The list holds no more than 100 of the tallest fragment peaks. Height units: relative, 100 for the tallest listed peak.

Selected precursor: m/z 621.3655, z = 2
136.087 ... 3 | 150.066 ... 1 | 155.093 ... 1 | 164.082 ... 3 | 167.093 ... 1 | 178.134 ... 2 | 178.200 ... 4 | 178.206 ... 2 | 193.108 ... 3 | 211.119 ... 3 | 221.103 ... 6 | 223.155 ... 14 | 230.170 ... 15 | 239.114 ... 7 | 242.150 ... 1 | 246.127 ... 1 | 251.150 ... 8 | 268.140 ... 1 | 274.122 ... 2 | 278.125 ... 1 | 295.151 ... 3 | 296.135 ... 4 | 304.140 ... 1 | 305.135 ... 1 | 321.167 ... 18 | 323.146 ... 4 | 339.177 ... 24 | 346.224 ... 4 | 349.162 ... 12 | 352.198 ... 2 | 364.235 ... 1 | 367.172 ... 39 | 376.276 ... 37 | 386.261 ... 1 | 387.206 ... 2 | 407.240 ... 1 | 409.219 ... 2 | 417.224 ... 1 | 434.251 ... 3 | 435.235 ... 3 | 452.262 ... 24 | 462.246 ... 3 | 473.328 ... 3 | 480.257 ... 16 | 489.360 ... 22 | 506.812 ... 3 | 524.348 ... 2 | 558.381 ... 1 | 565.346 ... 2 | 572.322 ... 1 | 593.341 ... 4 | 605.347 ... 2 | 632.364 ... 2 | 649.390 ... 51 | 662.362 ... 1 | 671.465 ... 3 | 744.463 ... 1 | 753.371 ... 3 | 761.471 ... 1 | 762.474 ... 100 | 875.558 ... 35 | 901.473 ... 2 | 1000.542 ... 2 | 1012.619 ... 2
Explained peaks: [(376.28, "y1 +K[TMT6plex]"), (489.36, "y2 +I"), (649.39, "y3 +C[Carbamidomethyl]"), (762.47, "y4 +L"), (875.56, "y5 +I"), (1012.62, "y6 +H"), (506.81, "y6++"), (367.17, "b4"), (480.26, "b5 +I"), (593.34, "b6 +L"), (753.37, "b7 +C[Carbamidomethyl]"), (632.36, "y3-NH3"), (744.46, "y4-H2O"), (349.16, "b4-H2O"), (462.25, "b5-H2O"), (339.18, "a4"), (452.26, "a5"), (565.35, "a6"), (211.12, "internal TH-CO"), (221.10, "internal TH-H2O"), (223.16, "internal HI-CO"), (239.11, "internal TH"), (246.13, "internal LC[Carbamidomethyl]-CO"), (251.15, "internal HI"), (274.12, "internal LC[Carbamidomethyl]"), (278.13, "internal GTH-H2O"), (296.14, "internal GTH"), (352.20, "internal THI"), (364.24, "internal HIL"), (387.21, "internal ILC[Carbamidomethyl]"), (409.22, "internal GTHI"), (230.17, "cleaved tag")]
Likeliest peptide: AGTHILC[Carbamidomethyl]IK[TMT6plex]
How sure: high, 99%
PTMs: carbamidomethylation on C7 and a TMT 6/10/11-plex tag on K9 | Formula: C52[13C]4H97N14[15N]O14S | Share of listed intensity explained: 84% | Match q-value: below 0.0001 | Stretches of unproven order: A1-T3

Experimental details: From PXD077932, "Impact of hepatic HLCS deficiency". Origin (species): Mus musculus. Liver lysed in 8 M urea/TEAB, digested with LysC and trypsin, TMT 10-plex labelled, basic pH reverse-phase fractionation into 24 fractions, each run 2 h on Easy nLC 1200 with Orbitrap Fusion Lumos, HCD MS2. Recorded for this sample: run type: fraction series; material: liver; genotype: Hlcs floxed; time: 24 h fasted; tmt mix: eGFP-injected control and iCre-injected Hlcs liver knockout; fraction: 3. Enzyme used for proteolysis: trypsin. Fragment spectra were generated by HCD and measured on Orbitrap Fusion Lumos.